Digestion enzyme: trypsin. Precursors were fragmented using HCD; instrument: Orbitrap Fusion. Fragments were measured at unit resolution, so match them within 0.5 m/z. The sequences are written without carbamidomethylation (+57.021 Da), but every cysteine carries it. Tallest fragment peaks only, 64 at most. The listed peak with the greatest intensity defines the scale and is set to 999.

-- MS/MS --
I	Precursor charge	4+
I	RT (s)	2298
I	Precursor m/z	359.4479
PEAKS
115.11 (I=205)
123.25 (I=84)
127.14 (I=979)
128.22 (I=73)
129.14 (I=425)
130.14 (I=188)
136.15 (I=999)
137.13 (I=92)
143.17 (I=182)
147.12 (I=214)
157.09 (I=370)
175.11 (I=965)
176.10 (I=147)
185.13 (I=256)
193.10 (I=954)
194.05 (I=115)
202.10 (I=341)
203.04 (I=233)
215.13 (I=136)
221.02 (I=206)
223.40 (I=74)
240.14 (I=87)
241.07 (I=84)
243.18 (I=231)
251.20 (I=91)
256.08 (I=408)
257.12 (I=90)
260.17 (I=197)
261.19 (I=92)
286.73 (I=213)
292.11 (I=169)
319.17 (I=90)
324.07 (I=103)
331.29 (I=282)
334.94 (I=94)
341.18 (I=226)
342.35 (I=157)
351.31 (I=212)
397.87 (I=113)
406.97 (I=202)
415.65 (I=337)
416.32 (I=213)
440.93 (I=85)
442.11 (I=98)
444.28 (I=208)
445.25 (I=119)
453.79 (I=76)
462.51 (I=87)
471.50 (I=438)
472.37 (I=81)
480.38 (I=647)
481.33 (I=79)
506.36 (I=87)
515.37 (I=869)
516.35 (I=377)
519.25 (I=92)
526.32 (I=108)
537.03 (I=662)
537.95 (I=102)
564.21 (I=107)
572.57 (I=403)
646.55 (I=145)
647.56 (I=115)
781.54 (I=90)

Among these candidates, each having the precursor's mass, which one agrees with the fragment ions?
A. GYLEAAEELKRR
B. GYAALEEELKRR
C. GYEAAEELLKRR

Result: B, GYAALEEELKRR. Looking at matched b and y ions, we get 7 for A, 10 for B and 6 for C.

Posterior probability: 99%
Ions assigned: {"175.11": "y1", "331.29": "y2", "415.65": "y6^2", "480.38": "y7^2", "537.03": "y8^2", "221.02": "b2", "292.11": "b3", "157.09": "y1-H2O", "193.10": "a2", "572.57": "y4 or y9^2", "136.15": "imm(Y)"}